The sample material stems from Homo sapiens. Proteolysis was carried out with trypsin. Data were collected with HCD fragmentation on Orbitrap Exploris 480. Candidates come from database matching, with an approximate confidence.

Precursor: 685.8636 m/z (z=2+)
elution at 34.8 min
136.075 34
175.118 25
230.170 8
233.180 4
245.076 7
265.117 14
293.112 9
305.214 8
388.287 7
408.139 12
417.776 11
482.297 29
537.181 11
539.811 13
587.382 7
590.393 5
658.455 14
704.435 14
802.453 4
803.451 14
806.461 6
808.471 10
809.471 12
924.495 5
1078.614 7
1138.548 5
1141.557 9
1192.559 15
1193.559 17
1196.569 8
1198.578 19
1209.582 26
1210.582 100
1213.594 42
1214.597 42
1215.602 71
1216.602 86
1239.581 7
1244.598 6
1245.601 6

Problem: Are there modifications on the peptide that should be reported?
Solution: Modified: yes (a TMTpro tag on K7).

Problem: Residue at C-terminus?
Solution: The residue is arginine (R).

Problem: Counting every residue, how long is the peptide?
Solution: A total of 8 residues.

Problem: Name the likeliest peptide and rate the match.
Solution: YEDEINK[+304.2071]R [95%]

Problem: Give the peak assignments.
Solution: Y immonium at 136.075 | y1 at 175.118 | a2 at 265.117 | b2 at 293.112 | whole tag at 305.214 | b3 at 408.139 | y4^2 at 417.776 | y5^2 at 482.297 | b4 at 537.181 | y6^2 at 539.811 | y2-NH3 at 590.393 | y3-NH3 at 704.435 | y6 at 1078.614

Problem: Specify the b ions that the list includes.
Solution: b2, b3 and b4.

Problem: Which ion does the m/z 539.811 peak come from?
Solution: The peak at m/z 539.811 is y6^2: the last 6 residues (DEINKR), charge 2+.

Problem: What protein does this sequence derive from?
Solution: Keratin, type II cytoskeletal 75 (KRT75, O95678), residues 239 to 246; number of other genes with the same peptide: 10.

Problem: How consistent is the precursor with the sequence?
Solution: That is an error of -2.6 ppm, since the calculated m/z is 685.8654.